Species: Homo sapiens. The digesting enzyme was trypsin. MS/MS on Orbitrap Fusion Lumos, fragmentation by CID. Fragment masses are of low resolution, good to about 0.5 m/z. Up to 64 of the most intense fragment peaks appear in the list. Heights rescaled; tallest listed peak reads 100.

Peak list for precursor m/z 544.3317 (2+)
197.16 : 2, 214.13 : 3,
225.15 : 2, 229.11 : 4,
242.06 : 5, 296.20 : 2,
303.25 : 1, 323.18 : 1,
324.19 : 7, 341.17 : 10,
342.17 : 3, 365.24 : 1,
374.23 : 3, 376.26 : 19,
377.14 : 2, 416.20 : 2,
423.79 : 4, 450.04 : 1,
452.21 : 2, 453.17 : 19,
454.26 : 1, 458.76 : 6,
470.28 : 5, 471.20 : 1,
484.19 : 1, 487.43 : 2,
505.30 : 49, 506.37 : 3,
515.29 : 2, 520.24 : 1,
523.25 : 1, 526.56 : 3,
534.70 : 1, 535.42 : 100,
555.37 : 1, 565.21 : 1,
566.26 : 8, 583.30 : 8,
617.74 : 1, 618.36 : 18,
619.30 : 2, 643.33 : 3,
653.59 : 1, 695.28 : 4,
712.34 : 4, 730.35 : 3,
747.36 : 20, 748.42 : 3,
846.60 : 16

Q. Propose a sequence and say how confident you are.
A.
* QLVEIEK(+229.16) (confident, 98%)

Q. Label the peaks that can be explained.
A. {"214.13": "a2+", "242.06": "b2+", "324.19": "b3-NH3+", "341.17": "b3+", "374.23": "y4++", "376.26": "y1+", "377.14": "y1+ isotope", "423.79": "y5++", "453.17": "b4-NH3+", "454.26": "b4-NH3+ isotope", "470.28": "b4+", "471.20": "b4+ isotope", "505.30": "y2+", "506.37": "y2+ isotope", "535.42": "p-H2O++", "566.26": "b5-NH3+", "583.30": "b5+", "618.36": "y3+", "619.30": "y3+ isotope", "695.28": "b6-NH3+", "712.34": "b6+", "730.35": "y4-NH3+", "747.36": "y4+", "748.42": "y4+ isotope", "846.60": "y5+"}

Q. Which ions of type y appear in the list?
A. y1, y2, y3, y4 and y5.

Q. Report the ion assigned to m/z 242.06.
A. What appears at m/z 242.06 is b2+, namely the first 2 residues (QL), charge 1+.